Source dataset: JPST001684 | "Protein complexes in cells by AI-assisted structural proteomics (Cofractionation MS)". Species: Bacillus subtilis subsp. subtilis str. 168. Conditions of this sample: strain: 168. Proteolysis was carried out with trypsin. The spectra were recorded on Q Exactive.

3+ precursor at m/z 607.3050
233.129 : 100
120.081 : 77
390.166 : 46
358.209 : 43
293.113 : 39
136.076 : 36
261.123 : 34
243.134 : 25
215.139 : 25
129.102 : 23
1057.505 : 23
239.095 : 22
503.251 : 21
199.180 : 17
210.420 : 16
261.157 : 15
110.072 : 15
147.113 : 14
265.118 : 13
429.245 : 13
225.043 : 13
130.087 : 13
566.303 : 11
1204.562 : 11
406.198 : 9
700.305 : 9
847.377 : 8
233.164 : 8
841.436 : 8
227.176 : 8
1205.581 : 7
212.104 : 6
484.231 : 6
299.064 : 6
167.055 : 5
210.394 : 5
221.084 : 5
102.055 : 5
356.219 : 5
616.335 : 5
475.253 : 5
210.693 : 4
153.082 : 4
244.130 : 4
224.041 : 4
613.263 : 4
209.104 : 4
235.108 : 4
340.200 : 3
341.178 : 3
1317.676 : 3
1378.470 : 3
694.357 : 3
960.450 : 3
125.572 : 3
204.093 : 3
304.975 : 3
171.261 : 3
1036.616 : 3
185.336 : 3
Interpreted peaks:
147.113 → y1
261.157 → y2
358.209 → y3
429.245 → y4
566.303 → y5
694.357 → y6
841.436 → y7
1057.505 → y9
1204.562 → y10
261.123 → b2
390.166 → b3
503.251 → b4
616.335 → b5
129.102 → y1-H2O
130.087 → y1-NH3
244.130 → y2-NH3
340.200 → y3-H2O
341.178 → y3-NH3
233.129 → a2
475.253 → a4
199.180 → internal II-CO
209.104 → internal HA
212.104 → internal PN
215.139 → internal EI-CO
227.176 → internal II
235.108 → internal FS
243.134 → internal EI
265.118 → internal YE-CO
293.113 → internal YE
356.219 → internal EII
406.198 → internal YEI
484.231 → internal FQHA
102.055 → imm(E)
110.072 → imm(H)
120.081 → imm(F)
136.076 → imm(Y)
Candidates, best first:
1. PYEIIFSEFQHAPNK (99%)
Modified residues: none
Calculated monoisotopic mass: 1818.8941 Da
Cleavages seen: 12 of 14
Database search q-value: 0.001
Protein match: 2-oxoglutarate dehydrogenase E1 component (odhA, P23129)
Organism: Bacillus subtilis
Precursor neutral mass: 1818.893 Da
Stretches of unproven order: P1-Y2, S7-E8